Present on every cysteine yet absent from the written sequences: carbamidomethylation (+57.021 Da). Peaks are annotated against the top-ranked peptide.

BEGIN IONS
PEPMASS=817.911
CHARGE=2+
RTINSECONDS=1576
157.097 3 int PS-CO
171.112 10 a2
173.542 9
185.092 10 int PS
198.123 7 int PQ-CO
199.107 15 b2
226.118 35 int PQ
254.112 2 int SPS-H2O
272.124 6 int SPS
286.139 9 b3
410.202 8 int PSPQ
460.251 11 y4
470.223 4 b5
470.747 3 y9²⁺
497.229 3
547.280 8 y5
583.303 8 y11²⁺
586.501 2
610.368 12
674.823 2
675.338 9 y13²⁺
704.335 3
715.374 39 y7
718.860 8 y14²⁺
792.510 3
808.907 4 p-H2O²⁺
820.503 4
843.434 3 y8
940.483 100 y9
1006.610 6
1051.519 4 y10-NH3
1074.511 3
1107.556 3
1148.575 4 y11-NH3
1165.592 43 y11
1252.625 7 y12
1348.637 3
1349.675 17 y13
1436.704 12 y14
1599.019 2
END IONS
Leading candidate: TPSPSPQPQPASPTSR
Reliability: confident, 99%
Alternatives: none
PTMs: none
Explained intensity: 88%
Bonds covered: 9 of 15
Order taken from the database: T1-P2, P6-Q7, P10-A11, P13-R16
Likely co-fragmented peptide: RPTAAIPIVSPHHADRPANSSEK (3+, m/z 817.77): b6 610.368, b8 820.503, y10 1074.511, y12 1348.637

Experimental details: The protease here was trypsin. The instrument used was Orbitrap Fusion.